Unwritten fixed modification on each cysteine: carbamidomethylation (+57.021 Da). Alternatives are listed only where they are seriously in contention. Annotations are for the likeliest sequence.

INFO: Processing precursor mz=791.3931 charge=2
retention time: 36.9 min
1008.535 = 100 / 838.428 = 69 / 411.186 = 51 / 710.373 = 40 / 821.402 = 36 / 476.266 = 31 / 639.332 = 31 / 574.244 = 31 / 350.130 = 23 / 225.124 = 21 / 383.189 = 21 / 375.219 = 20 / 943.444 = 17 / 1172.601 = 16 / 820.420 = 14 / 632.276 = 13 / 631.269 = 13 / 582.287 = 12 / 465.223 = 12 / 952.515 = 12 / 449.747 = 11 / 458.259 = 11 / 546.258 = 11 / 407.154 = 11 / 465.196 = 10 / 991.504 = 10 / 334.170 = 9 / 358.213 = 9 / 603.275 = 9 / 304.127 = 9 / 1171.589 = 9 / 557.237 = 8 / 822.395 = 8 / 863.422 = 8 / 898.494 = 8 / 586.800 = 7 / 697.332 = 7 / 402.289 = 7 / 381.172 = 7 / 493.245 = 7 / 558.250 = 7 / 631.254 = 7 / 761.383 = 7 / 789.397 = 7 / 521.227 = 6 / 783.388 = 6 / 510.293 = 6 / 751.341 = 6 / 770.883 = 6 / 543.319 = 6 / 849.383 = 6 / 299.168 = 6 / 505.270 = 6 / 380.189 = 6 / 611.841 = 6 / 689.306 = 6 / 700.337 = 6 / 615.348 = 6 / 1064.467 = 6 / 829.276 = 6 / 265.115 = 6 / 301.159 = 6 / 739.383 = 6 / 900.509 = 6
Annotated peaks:
mz,ion
225.124,b2
265.115,YT internal
299.168,GLQ internal
350.130,GEY internal
375.219,y3
383.189,a4
407.154,GEYG internal
411.186,b4
458.259,y4-H2O
465.196,AYTE internal
476.266,y4
546.258,a5
574.244,b5
603.275,a6
631.269,b6
639.332,y5
710.373,y6
820.420,y7-H2O
821.402,y7-NH3
838.428,y7
943.444,b9
991.504,y9-NH3
1008.535,y9
1171.589,y10
Proposed peptide: [-18.0106]-ELGEYGLQAYTEVK
Match confidence: moderate
Neutral mass: 1580.772 Da

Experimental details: The analysed material came from Mus musculus. Recorded for this sample: material: spleen macrophages; health: beta-thalassemia; genotype: Hbbth3/+ (heterozygous beta1/beta2 globin deletion). The protein sample was treated with trypsin for digestion. Mass spectrometer used: timsTOF Pro 2.